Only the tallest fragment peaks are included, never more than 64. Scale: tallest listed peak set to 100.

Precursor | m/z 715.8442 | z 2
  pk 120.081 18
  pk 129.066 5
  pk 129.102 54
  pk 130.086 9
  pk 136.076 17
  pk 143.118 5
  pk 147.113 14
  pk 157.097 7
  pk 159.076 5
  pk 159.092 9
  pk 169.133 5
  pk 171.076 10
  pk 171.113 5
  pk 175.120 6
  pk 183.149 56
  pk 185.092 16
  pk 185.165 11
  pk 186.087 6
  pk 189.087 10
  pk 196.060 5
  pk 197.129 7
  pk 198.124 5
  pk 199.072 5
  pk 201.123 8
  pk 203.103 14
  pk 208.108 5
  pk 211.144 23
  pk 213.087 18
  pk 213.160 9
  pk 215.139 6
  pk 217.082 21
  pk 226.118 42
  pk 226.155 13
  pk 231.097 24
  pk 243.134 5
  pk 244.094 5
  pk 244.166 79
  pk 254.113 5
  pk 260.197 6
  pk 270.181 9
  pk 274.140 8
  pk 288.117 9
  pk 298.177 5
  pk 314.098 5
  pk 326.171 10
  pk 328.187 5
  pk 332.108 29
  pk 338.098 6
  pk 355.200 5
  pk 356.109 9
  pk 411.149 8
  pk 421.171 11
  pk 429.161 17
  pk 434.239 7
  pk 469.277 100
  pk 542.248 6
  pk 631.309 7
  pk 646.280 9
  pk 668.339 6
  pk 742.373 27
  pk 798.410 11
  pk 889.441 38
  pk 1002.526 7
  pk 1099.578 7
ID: TDDPIFGTDPQPK
Estimated probability: 99%
Runners-up: none in contention
Mods: none
Molecular formula: C63H95N15O23
Calculated monoisotopic mass: 1429.6725 Da
Error: +0.9 ppm
Matched intensity: 71%
From protein: Extracellular metalloprotease (CC77DRAFT_1040447, A0A177DM86)
Observed mass: 1429.674 Da
Order taken from the database: T1-D2, G7-D9, P10-Q11
Peaks accounted for: 120.081 (immonium F), 129.102 (y1-H2O), 130.086 (y1-NH3), 147.113 (y1), 159.076 (int(GT)), 183.149 (int(PI-CO)), 185.092 (int(DP-CO)), 189.087 (a2), 198.124 (int(PQ-CO)), 199.072 (b2-H2O), 211.144 (int(PI)), 213.087 (int(DP)), 217.082 (b2), 226.118 (int(PQ)), 226.155 (y2-H2O), 244.166 (y2), 314.098 (b3-H2O), 326.171 (int(DPI)), 332.108 (b3), 355.200 (y3-NH3), 411.149 (b4-H2O), 421.171 (int(FGTD)), 429.161 (b4), 469.277 (y4), 542.248 (b5), 631.309 (int(PIFGTD)), 742.373 (y7), 889.441 (y8), 1002.526 (y9), 1099.578 (y10)

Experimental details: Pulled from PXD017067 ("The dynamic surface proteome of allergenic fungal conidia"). The sample: organism: Alternaria alternata; material: resting conidia. Digestion protease: trypsin. Spectrometer: Q Exactive.